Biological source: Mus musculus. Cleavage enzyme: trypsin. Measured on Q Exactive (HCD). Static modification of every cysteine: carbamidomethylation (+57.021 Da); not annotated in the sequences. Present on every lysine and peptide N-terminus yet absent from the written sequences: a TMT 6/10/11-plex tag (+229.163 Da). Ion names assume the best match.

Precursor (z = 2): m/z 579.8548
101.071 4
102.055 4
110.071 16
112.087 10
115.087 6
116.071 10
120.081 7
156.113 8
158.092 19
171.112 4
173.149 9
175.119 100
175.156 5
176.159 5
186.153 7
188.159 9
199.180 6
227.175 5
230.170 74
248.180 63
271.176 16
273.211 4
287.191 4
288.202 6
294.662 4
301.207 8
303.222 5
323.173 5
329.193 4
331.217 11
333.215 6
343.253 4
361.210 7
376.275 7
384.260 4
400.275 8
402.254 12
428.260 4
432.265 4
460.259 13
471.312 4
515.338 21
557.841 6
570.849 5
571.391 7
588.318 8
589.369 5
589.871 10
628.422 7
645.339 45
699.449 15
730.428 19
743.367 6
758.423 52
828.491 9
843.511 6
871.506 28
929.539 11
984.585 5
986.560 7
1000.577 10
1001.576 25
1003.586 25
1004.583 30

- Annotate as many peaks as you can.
  175.119 [y1 +R], 288.202 [y2 +L], 571.391 [y5 +GLL], 699.449 [y6 +Q], 828.491 [y7 +E], 331.217 [b1 +T], 460.259 [b2 +E], 588.318 [b3 +Q], 645.339 [b4 +G], 758.423 [b5 +L], 871.506 [b6 +L], 984.585 [b7 +L], 158.092 [y1-NH3], 271.176 [y2-NH3], 384.260 [y3-NH3], 303.222 [a1], 432.265 [a2], 730.428 [a5], 843.511 [a6], 570.849 [prec-H2O++], 171.112 [int GL], 199.180 [int LL-CO], 227.175 [int LL], 101.071 [imm(Q)], 102.055 [imm(E)], 112.087 [imm(R-NH3)], 230.170 [intact tag]

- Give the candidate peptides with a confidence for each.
  TEQGLLLR
Est. probability: 0.99
Alternatives: none